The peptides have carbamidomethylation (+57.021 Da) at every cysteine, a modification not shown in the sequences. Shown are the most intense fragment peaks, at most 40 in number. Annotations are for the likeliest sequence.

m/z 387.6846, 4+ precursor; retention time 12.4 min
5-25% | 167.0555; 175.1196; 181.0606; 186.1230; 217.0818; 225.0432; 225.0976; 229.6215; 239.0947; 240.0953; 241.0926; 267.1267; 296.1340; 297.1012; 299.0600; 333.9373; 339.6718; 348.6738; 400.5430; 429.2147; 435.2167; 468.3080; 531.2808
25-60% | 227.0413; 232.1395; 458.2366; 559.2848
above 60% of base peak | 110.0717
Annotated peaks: 175.1196 (y1 +R), 232.1395 (y2 +G), 458.2366 (y4 +PE), 229.6215 (y4++), 559.2848 (y5 +T), 348.6738 (y6++ +H), 435.2167 (y12+++), 339.6718 (y6-H2O++), 531.2808 (y10-H2O++), 217.0818 (a2), 225.0976 (SH internal), 296.1340 (SHA internal), 110.0717 (H immonium)
Putative peptide: DESHAVNVHTPEGR, 0.90
Calculated mass: 1546.7124 Da
Error: -2.0 ppm
Matched intensity: 66%
Cleavages seen: 6 of 13
Protein: 2-dehydro-3-deoxygluconokinase (CCNA_01110, A0A0H3C5K3)
Organism: Caulobacter vibrioides
Neutral mass: 1546.709 Da
Stretches of unproven order: D1-E2, S3-V8, P11-E12

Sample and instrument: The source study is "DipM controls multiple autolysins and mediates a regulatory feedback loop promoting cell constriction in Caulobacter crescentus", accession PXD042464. The sample originates from Caulobacter vibrioides. Experimental condition: strain: NA1000 derivative; material: cells; extract: anti-FLAG co-immunoprecipitation after formaldehyde crosslinking. The proteins were cleaved with trypsin. MS2 spectra: HCD, acquired on Q Exactive Plus.